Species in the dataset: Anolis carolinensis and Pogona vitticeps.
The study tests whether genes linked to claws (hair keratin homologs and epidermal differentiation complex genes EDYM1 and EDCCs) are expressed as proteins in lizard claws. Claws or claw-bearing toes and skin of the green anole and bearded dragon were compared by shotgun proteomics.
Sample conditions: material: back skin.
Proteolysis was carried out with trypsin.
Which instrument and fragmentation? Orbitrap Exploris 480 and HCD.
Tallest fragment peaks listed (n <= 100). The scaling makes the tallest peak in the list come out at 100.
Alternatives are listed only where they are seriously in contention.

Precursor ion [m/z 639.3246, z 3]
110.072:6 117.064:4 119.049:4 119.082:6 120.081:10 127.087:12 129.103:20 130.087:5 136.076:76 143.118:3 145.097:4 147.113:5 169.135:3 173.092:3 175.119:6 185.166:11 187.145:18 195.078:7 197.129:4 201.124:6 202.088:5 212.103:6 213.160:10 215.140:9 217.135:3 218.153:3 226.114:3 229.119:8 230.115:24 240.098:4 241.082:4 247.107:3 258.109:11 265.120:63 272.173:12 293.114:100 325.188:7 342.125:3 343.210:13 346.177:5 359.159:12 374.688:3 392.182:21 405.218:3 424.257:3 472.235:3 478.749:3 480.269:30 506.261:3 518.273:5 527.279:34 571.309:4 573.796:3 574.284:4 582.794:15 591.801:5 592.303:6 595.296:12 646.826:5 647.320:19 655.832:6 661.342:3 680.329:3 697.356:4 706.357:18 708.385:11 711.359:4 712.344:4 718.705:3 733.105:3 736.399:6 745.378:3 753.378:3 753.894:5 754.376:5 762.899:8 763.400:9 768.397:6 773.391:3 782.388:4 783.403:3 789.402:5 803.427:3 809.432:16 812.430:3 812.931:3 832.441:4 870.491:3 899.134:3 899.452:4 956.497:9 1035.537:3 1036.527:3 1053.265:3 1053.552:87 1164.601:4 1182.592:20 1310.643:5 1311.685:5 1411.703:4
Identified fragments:
mz,ion
175.119,y1
272.173,y2
343.210,y3
480.269,y4
595.296,y5
708.385,y6
809.432,y7
405.218,y7++
956.497,y8
478.749,y8++
1053.552,y9
527.279,y9++
1182.592,y10
591.801,y10++
1310.643,y11
655.832,y11++
1411.703,y12
706.357,y12++
762.899,y13++
812.430,y14++
293.114,b2
392.182,b3
346.177,y6-NH3++
1035.537,y9-H2O
1036.527,y9-NH3
518.273,y9-H2O++
582.794,y10-H2O++
646.826,y11-H2O++
647.320,y11-NH3++
753.894,y13-H2O++
754.376,y13-NH3++
803.427,y14-H2O++
265.120,a2
185.166,int(VL-CO)
187.145,int(LT-CO)
197.129,int(LT-H2O)
201.124,int(EV-CO)
212.103,int(TQ-H2O)
213.160,int(VL)
215.140,int(LT)
229.119,int(EV)
230.115,int(TQ)
240.098,int(QE-H2O)
258.109,int(QE)
359.159,int(TQE)
110.072,immonium H
120.081,immonium F
136.076,immonium Y
592.303,y10++ isotope
763.400,y13++ isotope
812.931,y14++ isotope
Possible identities:
1. YEVLTQEPFTLDHAPR, 99%
Precursor error: +2.3 ppm; Matched intensity: 79%; Backbone bonds with an ion: 14 of 15; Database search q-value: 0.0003